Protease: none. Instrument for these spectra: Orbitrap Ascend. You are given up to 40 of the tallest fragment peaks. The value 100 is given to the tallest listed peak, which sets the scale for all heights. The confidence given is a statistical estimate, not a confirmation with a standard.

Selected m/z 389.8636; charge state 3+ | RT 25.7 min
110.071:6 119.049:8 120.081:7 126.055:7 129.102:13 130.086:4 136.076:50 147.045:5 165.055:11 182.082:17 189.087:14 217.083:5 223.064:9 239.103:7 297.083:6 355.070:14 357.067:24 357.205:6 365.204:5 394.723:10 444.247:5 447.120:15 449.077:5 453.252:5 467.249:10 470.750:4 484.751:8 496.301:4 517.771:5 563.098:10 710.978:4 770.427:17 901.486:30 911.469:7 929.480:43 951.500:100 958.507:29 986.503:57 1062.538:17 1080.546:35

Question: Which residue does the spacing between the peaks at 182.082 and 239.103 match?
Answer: The residue mass of glycine (G) is 57.021, which matches the gap of 57.021.

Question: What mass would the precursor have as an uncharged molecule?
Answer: 1166.569 Da, i.e. (m/z − 1.00728) × 3.

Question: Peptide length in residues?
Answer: It has 10 residues.

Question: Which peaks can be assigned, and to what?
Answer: 136.076: imm. Y | 182.082: y1 | 189.087: a2 | 217.083: b2 | 239.103: y2 | 365.204: b6++ | 467.249: y8-H2O++ | 484.751: b9-H2O++ | 901.486: a8 | 911.469: b8-H2O | 929.480: b8 | 951.500: y8 | 958.507: a9 | 986.503: b9 | 1062.538: y9-H2O | 1080.546: y9

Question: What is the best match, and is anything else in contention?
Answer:
  SEIRSRAEGY (0.99)

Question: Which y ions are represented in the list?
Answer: y1, y2, y8 and y9.